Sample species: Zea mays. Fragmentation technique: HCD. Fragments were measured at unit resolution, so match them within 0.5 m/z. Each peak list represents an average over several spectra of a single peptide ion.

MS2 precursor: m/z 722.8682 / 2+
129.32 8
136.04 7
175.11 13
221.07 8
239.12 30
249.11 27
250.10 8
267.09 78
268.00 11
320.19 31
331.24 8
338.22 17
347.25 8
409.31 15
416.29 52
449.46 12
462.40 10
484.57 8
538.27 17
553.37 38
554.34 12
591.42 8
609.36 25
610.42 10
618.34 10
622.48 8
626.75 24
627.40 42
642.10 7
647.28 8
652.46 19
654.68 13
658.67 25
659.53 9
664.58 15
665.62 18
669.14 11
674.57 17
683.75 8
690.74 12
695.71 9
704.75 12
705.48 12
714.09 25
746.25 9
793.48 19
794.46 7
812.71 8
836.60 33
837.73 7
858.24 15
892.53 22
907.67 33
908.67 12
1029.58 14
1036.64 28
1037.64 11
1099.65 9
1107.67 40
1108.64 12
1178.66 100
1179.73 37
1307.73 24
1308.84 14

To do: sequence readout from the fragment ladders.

Precursor record: m/z 722.8682 | charge 2+ | neutral mass 1443.722 Da.

y ladder from the C-terminus, baseline water + proton = 19.018:
y1 175.11: +156.09 = R
y ion 416.29: +241.18 = possibly K/Q + L/I
y ion 553.37: +137.08 = H
y ion 652.46: +99.09 = V
y ion 836.60: +184.14 = possibly A + L/I, or P + S
y ion 907.67: +71.07 = A
y ion 1036.64: +128.97 = E
y ion 1107.67: +71.03 = A
y ion 1178.66: +70.99 = A
y ion 1307.73: +129.07 = E
Last y ion to MH+: 137.00 = H

b series, read from the N-terminus, beginning at a proton (1.007):
b2 267.09: +266.08 = possibly C + Y, or E + H
b3 338.22: +71.13 = A
b4 409.31: +71.09 = A
b5 538.27: +128.96 = E
b6 609.36: +71.09 = A
b8 793.48: +184.12 = possibly A + L/I, or P + S
b9 892.53: +99.05 = V
b10 1029.58: +137.05 = H

So far the sequence reads HEAAEA{184.12}VH{241.18}R, with masses in place of the unread parts.

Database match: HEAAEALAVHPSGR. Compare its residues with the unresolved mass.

LA weighs 184.121, for the gap of 184.12.
PSG weighs 241.106, for the gap of 241.18.
Total: 1443.722 Da calculated, 1443.722 Da from the precursor.

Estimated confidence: confident
Peak identities:
175.11 → y1
416.29 → y4
553.37 → y5
652.46 → y6
836.60 → y8
907.67 → y9
1036.64 → y10
1107.67 → y11
1178.66 → y12
1307.73 → y13
654.68 → y13++
267.09 → b2
338.22 → b3
409.31 → b4
538.27 → b5
609.36 → b6
793.48 → b8
892.53 → b9
1029.58 → b10
705.48 → y7-H2O
249.11 → b2-H2O
320.19 → b3-H2O
591.42 → b6-H2O
239.12 → a2
714.09 → parent-H2O++
554.34 → y5 isotope
610.42 → b6 isotope
794.46 → b8 isotope
837.73 → y8 isotope
908.67 → y9 isotope
1037.64 → y10 isotope
1179.73 → y12 isotope
1308.84 → y13 isotope